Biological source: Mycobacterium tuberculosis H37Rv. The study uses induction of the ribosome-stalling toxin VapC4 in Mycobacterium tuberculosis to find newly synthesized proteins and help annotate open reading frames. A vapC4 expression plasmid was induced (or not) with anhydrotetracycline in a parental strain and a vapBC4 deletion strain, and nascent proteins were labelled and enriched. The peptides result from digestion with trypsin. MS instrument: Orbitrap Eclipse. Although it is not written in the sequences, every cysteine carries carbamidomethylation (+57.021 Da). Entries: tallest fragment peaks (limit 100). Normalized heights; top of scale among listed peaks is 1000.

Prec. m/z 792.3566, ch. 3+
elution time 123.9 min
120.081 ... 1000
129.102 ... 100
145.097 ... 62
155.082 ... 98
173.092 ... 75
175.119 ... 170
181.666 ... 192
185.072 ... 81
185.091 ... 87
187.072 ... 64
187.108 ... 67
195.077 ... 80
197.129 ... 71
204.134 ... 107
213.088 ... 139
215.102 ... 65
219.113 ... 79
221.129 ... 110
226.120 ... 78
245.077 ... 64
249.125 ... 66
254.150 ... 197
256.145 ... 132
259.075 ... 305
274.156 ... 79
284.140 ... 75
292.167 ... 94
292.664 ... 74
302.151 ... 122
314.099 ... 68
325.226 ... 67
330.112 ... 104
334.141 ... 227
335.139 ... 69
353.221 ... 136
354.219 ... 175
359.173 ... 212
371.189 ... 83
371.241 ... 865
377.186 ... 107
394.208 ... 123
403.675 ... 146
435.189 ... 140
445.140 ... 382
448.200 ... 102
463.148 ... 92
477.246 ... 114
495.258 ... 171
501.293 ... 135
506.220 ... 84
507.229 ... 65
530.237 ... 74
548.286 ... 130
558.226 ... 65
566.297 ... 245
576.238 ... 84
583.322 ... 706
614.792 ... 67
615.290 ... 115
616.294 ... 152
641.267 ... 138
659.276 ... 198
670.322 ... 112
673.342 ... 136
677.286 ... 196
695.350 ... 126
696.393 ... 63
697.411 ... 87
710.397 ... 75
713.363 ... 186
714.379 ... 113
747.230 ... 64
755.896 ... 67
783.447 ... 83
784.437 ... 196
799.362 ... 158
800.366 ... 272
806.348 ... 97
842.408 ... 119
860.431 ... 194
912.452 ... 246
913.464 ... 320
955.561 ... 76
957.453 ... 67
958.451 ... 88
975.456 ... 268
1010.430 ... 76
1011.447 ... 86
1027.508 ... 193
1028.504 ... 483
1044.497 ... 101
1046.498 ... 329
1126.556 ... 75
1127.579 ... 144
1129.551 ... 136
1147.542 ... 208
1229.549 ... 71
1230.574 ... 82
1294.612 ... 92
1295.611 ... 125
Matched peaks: y2 (204.134); y3 (394.208); y4 (495.258); y5 (566.297); y6 (713.363); y7 (860.431); y8 (975.456); y9 (1046.498); y10 (1147.542); y11 (1294.612); b4 (463.148); b5 (576.238); b6 (677.286); b9 (1010.430); y1-H2O (129.102); y2-NH3 (187.108); y3-NH3 (377.186); y4-H2O (477.246); y5-H2O (548.286); y6-H2O (695.350); y7-H2O (842.408); y8-H2O (957.453); y10-H2O (1129.551); b2-CH4SO (213.088); b2-H2O (259.075); b3-H2O (330.112); b4-H2O (445.140); b5-H2O (558.226); b6-H2O (659.276); b7-H2O (806.348); internal FAD (334.141); internal TFAD (435.189); Imm-F (120.081); y11 M+1 (1295.611)
Putative peptide: EM(+15.99)ADLTFADAFTADFFATW(+3.99)GK, 0.90
PTMs: oxidation on M2 and oxidation to kynurenine on W19; Chemical formula: C109H151N23O35S; Explained intensity: 40%; Bonds covered: 14 of 20; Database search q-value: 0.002; Protein: Probable enoyl-CoA hydratase EchA8 (echA8, P9WNN9)